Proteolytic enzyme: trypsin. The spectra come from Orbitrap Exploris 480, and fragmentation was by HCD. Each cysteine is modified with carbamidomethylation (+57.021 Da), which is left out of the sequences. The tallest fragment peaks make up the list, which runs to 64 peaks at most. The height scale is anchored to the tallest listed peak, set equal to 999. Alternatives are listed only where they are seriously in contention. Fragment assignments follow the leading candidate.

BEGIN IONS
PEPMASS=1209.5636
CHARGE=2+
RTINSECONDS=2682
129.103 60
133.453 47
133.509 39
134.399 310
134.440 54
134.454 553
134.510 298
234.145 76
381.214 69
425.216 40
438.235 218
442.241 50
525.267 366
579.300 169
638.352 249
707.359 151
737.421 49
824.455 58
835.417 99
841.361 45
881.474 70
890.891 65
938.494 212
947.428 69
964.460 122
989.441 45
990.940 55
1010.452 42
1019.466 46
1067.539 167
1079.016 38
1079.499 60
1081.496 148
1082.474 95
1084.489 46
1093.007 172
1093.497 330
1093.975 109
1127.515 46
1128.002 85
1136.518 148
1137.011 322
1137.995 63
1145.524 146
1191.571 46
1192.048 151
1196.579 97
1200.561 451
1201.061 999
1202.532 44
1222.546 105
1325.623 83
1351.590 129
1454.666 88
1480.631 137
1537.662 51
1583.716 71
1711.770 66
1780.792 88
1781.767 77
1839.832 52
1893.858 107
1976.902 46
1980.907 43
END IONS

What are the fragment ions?
y2+ +SK at 234.145 | y3+ +F at 381.214 | y4+ +G at 438.235 | y5+ +S at 525.267 | y6+ +L at 638.352 | y7+ +V at 737.421 | y8+ +S at 824.455 | y9+ +G at 881.474 | y10+ +G at 938.494 | y11+ +E at 1067.539 | y12+ +E at 1196.579 | y13+ +E at 1325.623 | y14+ +E at 1454.666 | y15+ +E at 1583.716 | y16+ +Q at 1711.770 | y17+ +Q at 1839.832 | y18+ +H at 1976.902 | y20++ +GQ at 1081.496 | y21++ +Q at 1145.524 | b4+ at 442.241 | b5+ +H at 579.300 | b6+ +Q at 707.359 | b7+ +Q at 835.417 | b8+ +E at 964.460 | b9+ +E at 1093.497 | b10+ +E at 1222.546 | b11+ +E at 1351.590 | b12+ +E at 1480.631 | b13+ +G at 1537.662 | b15++ +GS at 841.361 | b16++ +V at 890.891 | b17+ +L at 1893.858 | b17++ at 947.428 | b18+ +S at 1980.907 | b18++ at 990.940 | b19++ +G at 1019.466 | b21++ +FS at 1136.518 | y1-H2O+ at 129.103 | y21-NH3++ at 1137.011 | b4-NH3+ at 425.216 | b19-H2O++ at 1010.452 | b20-NH3++ at 1084.489 | b21-H2O++ at 1127.515 | b21-NH3++ at 1128.002 | parent-H2O++ at 1200.561 | parent-NH3++ at 1201.061

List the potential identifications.
KQGQHQQEEEEEGGSVLSGFSK
Match confidence: 0.99